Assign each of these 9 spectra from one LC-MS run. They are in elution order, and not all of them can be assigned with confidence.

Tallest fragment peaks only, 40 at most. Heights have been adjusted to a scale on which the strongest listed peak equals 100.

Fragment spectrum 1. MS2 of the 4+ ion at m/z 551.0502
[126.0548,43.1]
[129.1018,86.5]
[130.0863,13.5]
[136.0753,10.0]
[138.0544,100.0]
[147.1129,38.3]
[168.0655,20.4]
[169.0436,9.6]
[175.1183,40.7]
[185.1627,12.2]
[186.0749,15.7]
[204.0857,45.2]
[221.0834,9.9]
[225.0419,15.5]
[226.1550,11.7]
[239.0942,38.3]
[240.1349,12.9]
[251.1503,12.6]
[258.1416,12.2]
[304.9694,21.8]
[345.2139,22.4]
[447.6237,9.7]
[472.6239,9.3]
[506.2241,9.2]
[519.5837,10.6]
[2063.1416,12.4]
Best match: unidentified
Measured neutral mass: 2200.172 Da

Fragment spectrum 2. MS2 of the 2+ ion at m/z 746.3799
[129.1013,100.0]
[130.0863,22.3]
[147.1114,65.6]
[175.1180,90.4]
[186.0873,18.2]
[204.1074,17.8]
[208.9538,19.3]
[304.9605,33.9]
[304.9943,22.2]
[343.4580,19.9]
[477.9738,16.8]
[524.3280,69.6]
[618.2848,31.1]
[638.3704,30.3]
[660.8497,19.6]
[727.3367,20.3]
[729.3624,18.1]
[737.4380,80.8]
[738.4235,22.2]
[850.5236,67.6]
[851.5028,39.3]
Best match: unknown
Measured neutral mass: 1490.745 Da

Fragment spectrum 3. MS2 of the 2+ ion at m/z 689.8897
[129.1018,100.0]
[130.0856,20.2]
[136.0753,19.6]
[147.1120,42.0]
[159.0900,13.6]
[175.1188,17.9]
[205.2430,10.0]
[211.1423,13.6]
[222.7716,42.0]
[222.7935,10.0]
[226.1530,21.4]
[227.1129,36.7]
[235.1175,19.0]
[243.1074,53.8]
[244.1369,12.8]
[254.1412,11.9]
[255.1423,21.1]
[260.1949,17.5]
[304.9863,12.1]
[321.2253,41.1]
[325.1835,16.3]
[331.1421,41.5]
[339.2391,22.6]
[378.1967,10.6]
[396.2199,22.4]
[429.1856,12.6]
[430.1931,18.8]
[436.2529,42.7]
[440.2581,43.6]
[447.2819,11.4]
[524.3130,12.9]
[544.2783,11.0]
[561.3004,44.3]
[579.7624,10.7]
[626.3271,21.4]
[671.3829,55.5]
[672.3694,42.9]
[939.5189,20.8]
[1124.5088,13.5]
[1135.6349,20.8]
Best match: SRPTVLVGEPAPR (fair, 75%)
Measured neutral mass: 1377.765 Da
Matched peaks: 175.12 is y1; 440.26 is y4; 626.33 is y6; 1135.63 is y11; 244.14 is b2; 939.52 is b9; 255.14 is y2-NH3; 227.11 is b2-NH3

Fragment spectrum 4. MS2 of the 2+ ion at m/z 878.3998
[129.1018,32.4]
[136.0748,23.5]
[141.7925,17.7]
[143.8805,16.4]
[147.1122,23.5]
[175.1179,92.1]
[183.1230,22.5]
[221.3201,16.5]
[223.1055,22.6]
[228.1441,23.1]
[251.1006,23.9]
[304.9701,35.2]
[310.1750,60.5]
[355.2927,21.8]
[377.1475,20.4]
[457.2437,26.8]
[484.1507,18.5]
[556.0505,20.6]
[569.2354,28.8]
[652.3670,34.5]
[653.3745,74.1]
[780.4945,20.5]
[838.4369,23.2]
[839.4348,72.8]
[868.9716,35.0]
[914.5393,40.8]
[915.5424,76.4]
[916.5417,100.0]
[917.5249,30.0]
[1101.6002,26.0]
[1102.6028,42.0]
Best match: not identified
Measured neutral mass: 1754.785 Da

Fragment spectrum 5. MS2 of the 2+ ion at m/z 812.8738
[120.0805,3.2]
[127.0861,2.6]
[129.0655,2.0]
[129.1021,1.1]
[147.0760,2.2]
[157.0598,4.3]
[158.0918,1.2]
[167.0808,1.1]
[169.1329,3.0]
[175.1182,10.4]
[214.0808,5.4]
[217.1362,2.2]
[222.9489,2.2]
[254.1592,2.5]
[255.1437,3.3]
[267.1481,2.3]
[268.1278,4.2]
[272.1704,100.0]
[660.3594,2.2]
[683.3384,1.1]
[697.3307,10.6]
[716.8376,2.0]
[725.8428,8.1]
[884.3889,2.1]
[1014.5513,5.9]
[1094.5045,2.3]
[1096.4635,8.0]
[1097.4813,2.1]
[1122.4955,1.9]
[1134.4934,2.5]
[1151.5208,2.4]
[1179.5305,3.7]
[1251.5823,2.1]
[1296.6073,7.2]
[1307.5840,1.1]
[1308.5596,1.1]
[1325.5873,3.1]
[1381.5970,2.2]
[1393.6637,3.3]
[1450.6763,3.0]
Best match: not identified
Measured neutral mass: 1623.733 Da

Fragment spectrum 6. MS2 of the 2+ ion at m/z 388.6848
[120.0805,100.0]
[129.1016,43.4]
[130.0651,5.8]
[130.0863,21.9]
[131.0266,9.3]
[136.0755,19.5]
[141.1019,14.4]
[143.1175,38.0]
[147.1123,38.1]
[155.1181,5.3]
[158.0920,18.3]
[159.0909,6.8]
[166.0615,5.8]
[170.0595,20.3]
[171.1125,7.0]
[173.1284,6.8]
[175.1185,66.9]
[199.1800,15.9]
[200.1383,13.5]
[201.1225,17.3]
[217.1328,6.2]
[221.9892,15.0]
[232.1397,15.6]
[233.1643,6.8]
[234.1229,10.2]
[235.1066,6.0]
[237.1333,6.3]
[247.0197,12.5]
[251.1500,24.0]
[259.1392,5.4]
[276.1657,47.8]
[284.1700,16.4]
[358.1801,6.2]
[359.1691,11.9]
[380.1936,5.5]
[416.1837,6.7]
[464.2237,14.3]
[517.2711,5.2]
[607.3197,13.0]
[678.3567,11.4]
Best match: not identified
Measured neutral mass: 775.355 Da

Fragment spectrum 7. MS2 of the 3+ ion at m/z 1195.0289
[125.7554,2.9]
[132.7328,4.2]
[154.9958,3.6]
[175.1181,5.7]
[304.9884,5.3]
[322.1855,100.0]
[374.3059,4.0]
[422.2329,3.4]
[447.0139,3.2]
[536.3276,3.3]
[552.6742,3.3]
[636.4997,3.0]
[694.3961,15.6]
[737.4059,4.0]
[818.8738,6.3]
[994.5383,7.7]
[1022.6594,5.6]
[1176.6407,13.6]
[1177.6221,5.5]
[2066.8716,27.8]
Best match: unidentified
Measured neutral mass: 3582.065 Da

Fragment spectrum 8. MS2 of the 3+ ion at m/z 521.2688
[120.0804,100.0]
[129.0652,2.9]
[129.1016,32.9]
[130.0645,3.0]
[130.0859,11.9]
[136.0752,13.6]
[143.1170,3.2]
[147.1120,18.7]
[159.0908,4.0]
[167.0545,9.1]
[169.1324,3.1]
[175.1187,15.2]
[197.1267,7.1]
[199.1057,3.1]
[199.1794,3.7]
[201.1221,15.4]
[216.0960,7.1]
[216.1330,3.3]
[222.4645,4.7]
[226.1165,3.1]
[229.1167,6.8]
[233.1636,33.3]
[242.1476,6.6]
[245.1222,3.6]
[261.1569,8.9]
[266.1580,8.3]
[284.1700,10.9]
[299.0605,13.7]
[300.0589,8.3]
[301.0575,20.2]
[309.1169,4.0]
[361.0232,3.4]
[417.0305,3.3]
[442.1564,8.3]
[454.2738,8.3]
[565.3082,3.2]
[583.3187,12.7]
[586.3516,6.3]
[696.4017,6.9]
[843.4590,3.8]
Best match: TGRC(+57.02)IMFLEGHLK (good, 90%)
Precursor mass error: -3.8 ppm; Protein: U4/U6 small nuclear ribonucleoprotein Prp4 (Prpf4, Q9DAW6); Organism: Mus musculus; Measured neutral mass: 1560.785 Da; Order not shown by the fragments: T1-M6, G10-L12
Matched peaks: 147.11 is y1; 454.27 is y4; 583.32 is y5; 696.40 is y6; 843.46 is y7; 129.10 is y1-H2O; 130.09 is y1-NH3; 565.31 is y5-H2O; 120.08 is F immonium

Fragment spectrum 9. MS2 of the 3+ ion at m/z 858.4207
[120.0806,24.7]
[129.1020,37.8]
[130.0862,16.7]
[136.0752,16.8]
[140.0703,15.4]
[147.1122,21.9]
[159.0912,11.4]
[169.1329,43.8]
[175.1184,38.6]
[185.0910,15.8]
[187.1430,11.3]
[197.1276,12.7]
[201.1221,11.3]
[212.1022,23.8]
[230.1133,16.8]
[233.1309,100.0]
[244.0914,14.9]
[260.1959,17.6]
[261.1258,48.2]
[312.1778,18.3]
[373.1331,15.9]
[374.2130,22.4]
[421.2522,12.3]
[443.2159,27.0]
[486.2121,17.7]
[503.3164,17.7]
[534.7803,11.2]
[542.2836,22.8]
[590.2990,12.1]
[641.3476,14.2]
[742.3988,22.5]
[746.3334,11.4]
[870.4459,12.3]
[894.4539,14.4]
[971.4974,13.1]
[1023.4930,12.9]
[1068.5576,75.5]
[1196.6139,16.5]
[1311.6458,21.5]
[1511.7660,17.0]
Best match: no confident match
Measured neutral mass: 2572.240 Da

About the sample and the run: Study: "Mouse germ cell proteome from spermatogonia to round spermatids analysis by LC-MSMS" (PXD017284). Sample: Mus musculus. Sample conditions: material: male germ cells; fraction: fraction 3. Digest: trypsin. These are HCD spectra acquired on Q Exactive HF.